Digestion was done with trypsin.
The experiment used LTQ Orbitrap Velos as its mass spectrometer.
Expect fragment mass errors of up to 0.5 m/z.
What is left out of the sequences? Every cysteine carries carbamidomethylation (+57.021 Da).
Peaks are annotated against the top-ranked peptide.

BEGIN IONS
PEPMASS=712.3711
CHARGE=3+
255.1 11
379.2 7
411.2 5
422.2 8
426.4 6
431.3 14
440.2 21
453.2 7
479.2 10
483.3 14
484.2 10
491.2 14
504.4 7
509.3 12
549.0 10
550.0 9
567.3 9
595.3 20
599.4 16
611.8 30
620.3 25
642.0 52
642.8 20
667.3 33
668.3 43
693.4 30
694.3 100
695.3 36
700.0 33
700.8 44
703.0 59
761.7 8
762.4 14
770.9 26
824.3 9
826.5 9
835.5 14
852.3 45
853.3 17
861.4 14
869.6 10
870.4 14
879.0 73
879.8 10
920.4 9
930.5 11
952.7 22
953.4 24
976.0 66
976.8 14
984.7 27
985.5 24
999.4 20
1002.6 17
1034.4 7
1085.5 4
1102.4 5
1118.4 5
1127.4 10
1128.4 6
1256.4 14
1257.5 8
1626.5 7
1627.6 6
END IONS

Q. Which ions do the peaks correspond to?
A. {"y3 +AR[+10.0083]R[+10.0083]": 422.2, "y4 +S": 509.3, "y4²⁺": 255.1, "y7²⁺ +QLE": 440.2, "y12²⁺": 770.9, "y13²⁺ +E": 835.5, "y14²⁺ +S": 879.0, "b3 +IVR[+10.0083]": 379.2, "b5 +SE": 595.3, "b7 +QE": 852.3, "b8 +F": 999.4, "b9 +Q": 1127.4, "b10 +E": 1256.4, "b13 +QLE": 1626.5, "b16²⁺ +SAR[+10.0083]": 976.0, "y7-H2O": 861.4, "y9-H2O": 1118.4, "y12-H2O²⁺": 761.7, "y13-H2O²⁺": 826.5, "y16-H2O²⁺": 1002.6, "a5": 567.3, "a7": 824.3, "y4-H2O or b8-H2O²⁺": 491.2, "y10²⁺ or y15³⁺": 642.0, "b7 isotope": 853.3, "b9 isotope": 1128.4, "b10 isotope": 1257.5, "b13 isotope": 1627.6}

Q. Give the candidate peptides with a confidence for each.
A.
1. IVR[+10.0083]SEQEFQEQLESAR[+10.0083]R[+10.0083] - 99%

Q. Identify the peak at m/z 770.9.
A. m/z 770.9 is due to y12²⁺, that is, the last 12 residues (QEFQEQLESARR), charge 2+.

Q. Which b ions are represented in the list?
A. b3, b5, b7, b8, b9, b10, b13 and b16.

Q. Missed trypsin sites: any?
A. It has none.